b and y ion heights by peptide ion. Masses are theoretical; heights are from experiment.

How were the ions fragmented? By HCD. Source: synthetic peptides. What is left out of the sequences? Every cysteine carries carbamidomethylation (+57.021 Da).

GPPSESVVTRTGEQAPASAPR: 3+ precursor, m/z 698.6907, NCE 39
155.081 46 b2
175.119 39 y1
252.134 5 b3
272.172 22 y2
339.166 2 b4
343.209 7 y3
430.241 7 y4
501.278 5 y5
598.331 19 y6
620.823 2 y12^2+
669.368 10 y7
671.347 7 y13^2+
720.881 16 y14^2+
770.416 13 y15^2+
797.426 11 y8
813.932 38 y16^2+
878.453 11 y17^2+
921.969 22 y18^2+
970.495 100 y19^2+
983.490 9 y10
1084.538 12 y11

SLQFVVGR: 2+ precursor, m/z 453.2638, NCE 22
175.119 2 y1
201.123 46 b2
215.642 2 y4^2+
232.140 24 y2
329.182 27 b3
331.209 28 y3
353.206 44 y6^2+
409.748 4 y7^2+
430.277 34 y4
476.250 9 b4
575.319 5 b5
577.346 100 y5
674.387 2 b6
705.404 86 y6

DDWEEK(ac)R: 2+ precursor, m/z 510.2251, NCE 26
175.119 12 y1
231.061 20 b2
345.224 20 y2
395.198 53 y5^2+
417.140 11 b3
452.712 2 y6^2+
474.267 66 y3
546.183 4 b4
603.310 100 y4
789.389 36 y5

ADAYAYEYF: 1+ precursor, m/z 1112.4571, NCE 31
166.086 16 y1
187.071 14 b2
258.108 80 b3
329.150 97 y2
421.172 100 b4
492.209 68 b5
621.255 21 y4
655.272 17 b6
784.315 12 b7

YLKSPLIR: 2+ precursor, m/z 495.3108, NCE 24
175.119 9 y1
277.155 33 b2
357.237 92 y6^2+
405.250 8 b3
413.779 26 y7^2+
492.282 19 b4
498.340 46 y4
585.372 90 y5
713.467 100 y6
815.503 3 b7
826.551 6 y7

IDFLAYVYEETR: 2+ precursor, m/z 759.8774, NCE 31
175.119 6 y1
229.118 42 b2
276.167 18 y2
376.187 97 b3
405.209 11 y3
489.271 8 b4
534.252 14 y4
560.308 7 b5
697.315 56 y5
723.371 4 b6
796.384 54 y6
959.447 96 y7
1030.484 100 y8
1143.568 25 y9
1290.636 11 y10
1405.663 7 y11

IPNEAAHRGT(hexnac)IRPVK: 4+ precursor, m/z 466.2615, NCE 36
147.113 13 y1
211.144 7 b2
343.234 9 y3
499.335 2 y4
565.338 2 y8^2+
583.652 2 y14^3+
612.419 2 y5
633.867 13 y9^2+
669.386 29 y10^2+
704.905 57 y11^2+
769.426 52 y12^2+
808.929 2 b13^2+
826.447 100 y13^2+
973.568 5 y7

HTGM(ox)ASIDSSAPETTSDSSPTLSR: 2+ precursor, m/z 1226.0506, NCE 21
175.119 9 y1
239.114 27 b2
262.151 14 y2
514.208 9 b5
573.336 27 y5
714.324 18 b7
747.400 82 y7
829.351 100 b8
916.383 14 b9
1003.415 18 b10
1050.506 9 y10
1074.452 59 b11
1106.997 45 y22^2+
1151.554 18 y11
1157.521 36 y23^2+
1300.547 14 b13
1377.649 82 y13
1535.718 9 y15
1622.750 73 y16
1704.702 27 b17
1878.766 9 b19

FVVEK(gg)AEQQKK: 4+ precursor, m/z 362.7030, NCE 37
147.113 53 y1
247.144 33 b2
275.208 42 y2
330.687 4 y5^2+
346.213 3 b3
366.206 10 y6^2+
368.200 32 y8^3+
403.266 15 y3
487.275 4 y7^2+
531.325 25 y4
551.796 3 y8^2+
660.367 40 y5
731.405 100 y6
788.430 3 b6
973.543 3 y7

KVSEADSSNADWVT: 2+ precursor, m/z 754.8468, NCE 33
120.066 6 y1
219.134 20 y2
228.171 5 b2
315.203 3 b3
405.213 1 y3
444.245 6 b4
459.712 1 b9^2+
495.230 8 b10^2+
515.282 9 b5
552.744 3 b11^2+
630.309 19 b6
645.784 12 b12^2+
717.341 8 b7
804.373 9 b8
918.416 11 b9
989.453 11 b10
1104.480 100 b11
1290.560 12 b12

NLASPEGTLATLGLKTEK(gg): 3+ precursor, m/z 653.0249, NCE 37
131.081 4 y1^2+
228.134 100 b2
261.156 42 y1
299.171 40 b3
386.203 6 b4
390.198 11 y2
491.246 31 y3
612.299 2 b6
619.341 52 y4
669.320 2 b7
732.425 31 y5
770.368 6 b8
786.436 12 y14^2+
789.446 79 y6
883.452 3 b9
902.531 28 y7
1003.578 35 y8
1074.615 33 y9
1187.699 13 y10
1288.747 5 y11
1345.769 10 y12
1474.811 3 y13

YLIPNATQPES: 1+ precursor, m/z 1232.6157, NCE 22
332.145 3 y3
460.204 4 y4
561.251 1 y5
601.334 3 b5
632.289 2 y6
672.372 10 b6
773.419 8 b7
843.384 100 y8
901.478 92 b8
956.468 11 y9
998.531 2 b9
1127.573 8 b10

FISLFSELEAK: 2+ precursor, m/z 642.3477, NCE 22
147.113 2 y1
218.150 6 y2
261.160 61 b2
347.193 4 y3
348.192 17 b3
460.277 3 y4
461.276 6 b4
512.271 4 y9^2+
568.814 3 y10^2+
589.319 4 y5
608.344 4 b5
676.351 22 y6
823.420 34 y7
824.419 13 b7
936.504 11 y8
937.503 6 b8
1023.536 100 y9
1066.546 1 b9
1136.620 2 y10

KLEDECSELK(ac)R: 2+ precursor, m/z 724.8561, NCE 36
175.119 26 y1
242.186 11 b2
345.224 9 y2
371.229 9 b3
458.309 18 y3
486.256 9 b4
587.351 5 y4
615.298 1 b5
674.383 21 y5
834.414 42 y6
862.361 1 b7
963.456 56 y7
991.404 2 b8
1078.483 52 y8
1104.488 2 b9
1207.526 100 y9
1320.610 72 y10